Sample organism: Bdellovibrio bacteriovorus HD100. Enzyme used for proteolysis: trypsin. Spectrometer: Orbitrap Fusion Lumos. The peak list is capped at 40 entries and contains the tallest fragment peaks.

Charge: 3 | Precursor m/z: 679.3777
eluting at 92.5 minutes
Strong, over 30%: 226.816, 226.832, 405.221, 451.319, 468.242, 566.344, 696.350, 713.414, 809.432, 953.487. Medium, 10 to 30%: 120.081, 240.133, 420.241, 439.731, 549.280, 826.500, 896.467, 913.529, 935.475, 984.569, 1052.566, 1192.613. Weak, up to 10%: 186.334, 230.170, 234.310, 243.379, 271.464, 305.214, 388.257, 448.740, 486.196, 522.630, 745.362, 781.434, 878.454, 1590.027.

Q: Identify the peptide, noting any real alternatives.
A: [TMTpro]-DEFLSGVASLFDK[TMTpro] (confident)

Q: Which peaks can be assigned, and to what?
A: Imm-F = 120.081, intact tag = 305.214, b1 = 420.241, y1 = 451.319, b2 = 549.280, y2 = 566.344, b3 = 696.350, y3 = 713.414, a4 = 781.434, b4 = 809.432, y4 = 826.500, b5-H2O = 878.454, b5 = 896.467, y5 = 913.529, b6-H2O = 935.475, b6 = 953.487, y6 = 984.569, b7 = 1052.566, b9-H2O = 1192.613